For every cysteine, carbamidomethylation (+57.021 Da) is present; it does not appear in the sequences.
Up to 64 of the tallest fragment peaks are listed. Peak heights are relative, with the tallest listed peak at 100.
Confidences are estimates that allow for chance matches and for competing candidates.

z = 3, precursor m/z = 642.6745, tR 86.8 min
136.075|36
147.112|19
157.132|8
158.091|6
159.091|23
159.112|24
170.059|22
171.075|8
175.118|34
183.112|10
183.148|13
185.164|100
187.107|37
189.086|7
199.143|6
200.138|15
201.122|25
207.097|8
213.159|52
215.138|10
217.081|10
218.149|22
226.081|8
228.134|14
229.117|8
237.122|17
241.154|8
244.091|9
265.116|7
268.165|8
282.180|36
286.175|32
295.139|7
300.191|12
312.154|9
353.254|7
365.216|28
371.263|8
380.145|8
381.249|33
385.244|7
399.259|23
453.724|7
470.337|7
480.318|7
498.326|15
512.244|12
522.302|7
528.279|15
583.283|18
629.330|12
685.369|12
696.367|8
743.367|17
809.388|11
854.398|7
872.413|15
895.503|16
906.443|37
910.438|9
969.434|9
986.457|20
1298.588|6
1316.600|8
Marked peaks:
147.112  y1
218.149  y2
365.216  y3
183.112  y3++
528.279  y4
629.330  y5
743.367  y6
872.413  y7
986.457  y8
213.159  b2
300.191  b3
399.259  b4
498.326  b5
200.138  y2-H2O
201.122  y2-NH3
854.398  y7-H2O
969.434  y8-NH3
1298.588  y11-NH3
282.180  b3-H2O
381.249  b4-H2O
480.318  b5-H2O
185.164  a2
371.263  a4
159.112  int. SV-CO
187.107  int. SV
189.086  int. TD-CO
199.143  int. VV
215.138  int. IT
217.081  int. TD
226.081  int. NE-H2O
228.134  int. LN
229.117  int. DL
237.122  int. TY-CO
244.091  int. NE
265.116  int. TY
268.165  int. SVV-H2O
286.175  int. SVV
136.075  imm(Y)
Ranking:
* VISVVITDLNENTYFAK: 99%
Mods: none
Elemental formula: C88H140N20O28
Theoretical neutral mass: 1925.0146 Da
Precursor error: -6.7 ppm
Share of listed intensity explained: 70%
Cleavages seen: 12 of 16
Protein's organism: Nitrospira moscoviensis
Measured neutral mass: 1925.002 Da
Order not shown by the fragments: V1-I2, I6-L9

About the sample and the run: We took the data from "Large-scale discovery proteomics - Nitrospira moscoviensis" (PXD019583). The sample originates from Nitrospira moscoviensis. Experimental condition: run type: fraction series; strain: M-1; genome: NZ_CP011801.1; material: cells; medium: NOB mineral salts medium with nitrite; setting: membrane bioreactor, steady state; extract: soluble protein fraction, high pH reversed-phase fractionated; fraction: high pH fraction 6. Cleavage enzyme: trypsin. Data were collected on Q Exactive.